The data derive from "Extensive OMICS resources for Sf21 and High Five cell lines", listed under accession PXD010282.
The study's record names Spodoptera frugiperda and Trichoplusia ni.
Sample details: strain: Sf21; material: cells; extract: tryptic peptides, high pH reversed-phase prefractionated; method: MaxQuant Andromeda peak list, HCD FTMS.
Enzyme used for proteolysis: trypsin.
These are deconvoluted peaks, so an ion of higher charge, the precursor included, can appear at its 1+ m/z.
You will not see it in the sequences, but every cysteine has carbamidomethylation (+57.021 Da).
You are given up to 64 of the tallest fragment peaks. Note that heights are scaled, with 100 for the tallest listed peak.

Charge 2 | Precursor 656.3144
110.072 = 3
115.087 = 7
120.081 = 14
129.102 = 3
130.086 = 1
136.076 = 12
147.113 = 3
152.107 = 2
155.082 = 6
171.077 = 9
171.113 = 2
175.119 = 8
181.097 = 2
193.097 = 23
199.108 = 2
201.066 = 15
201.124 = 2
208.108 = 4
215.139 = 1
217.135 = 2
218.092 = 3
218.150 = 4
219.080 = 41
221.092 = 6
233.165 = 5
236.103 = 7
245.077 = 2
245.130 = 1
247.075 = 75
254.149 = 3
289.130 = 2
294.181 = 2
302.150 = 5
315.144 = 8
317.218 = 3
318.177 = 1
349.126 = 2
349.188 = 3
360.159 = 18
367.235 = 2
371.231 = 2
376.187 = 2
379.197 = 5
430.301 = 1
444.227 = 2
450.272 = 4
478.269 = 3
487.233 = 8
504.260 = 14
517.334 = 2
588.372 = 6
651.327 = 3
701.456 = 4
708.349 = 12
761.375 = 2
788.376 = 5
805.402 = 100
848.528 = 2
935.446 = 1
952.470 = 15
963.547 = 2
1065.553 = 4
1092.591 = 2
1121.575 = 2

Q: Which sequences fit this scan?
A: {"DMLFPGFPTMR": "almost certain, 99%"}

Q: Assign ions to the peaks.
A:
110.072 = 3 [none]
115.087 = 7 [none]
120.081 = 14 [F immonium]
129.102 = 3 [none]
130.086 = 1 [none]
136.076 = 12 [none]
147.113 = 3 [none]
152.107 = 2 [none]
155.082 = 6 [internal PG]
171.077 = 9 [none]
171.113 = 2 [internal PT-CO]
175.119 = 8 [y(1)]
181.097 = 2 [internal PT-H2O]
193.097 = 23 [none]
199.108 = 2 [internal PT]
201.066 = 15 [none]
201.124 = 2 [none]
208.108 = 4 [none]
215.139 = 1 [none]
217.135 = 2 [internal ML-CO]
218.092 = 3 [none]
218.150 = 4 [none]
219.080 = 41 [a(2)]
221.092 = 6 [none]
233.165 = 5 [none]
236.103 = 7 [none]
245.077 = 2 [none]
245.130 = 1 [internal ML]
247.075 = 75 [b(2)]
254.149 = 3 [none]
289.130 = 2 [y(2)-NH3]
294.181 = 2 [none]
302.150 = 5 [internal FPG]
315.144 = 8 [none]
317.218 = 3 [none]
318.177 = 1 [none]
349.126 = 2 [none]
349.188 = 3 [none]
360.159 = 18 [b(3)]
367.235 = 2 [none]
371.231 = 2 [none]
376.187 = 2 [none]
379.197 = 5 [none]
430.301 = 1 [none]
444.227 = 2 [none]
450.272 = 4 [none]
478.269 = 3 [none]
487.233 = 8 [y(4)-NH3]
504.260 = 14 [y(4)]
517.334 = 2 [none]
588.372 = 6 [none]
651.327 = 3 [y(5)]
701.456 = 4 [none]
708.349 = 12 [y(6)]
761.375 = 2 [none]
788.376 = 5 [y(7)-NH3]
805.402 = 100 [y(7)]
848.528 = 2 [none]
935.446 = 1 [y(8)-NH3]
952.470 = 15 [y(8)]
963.547 = 2 [none]
1065.553 = 4 [y(9)]
1092.591 = 2 [none]
1121.575 = 2 [none]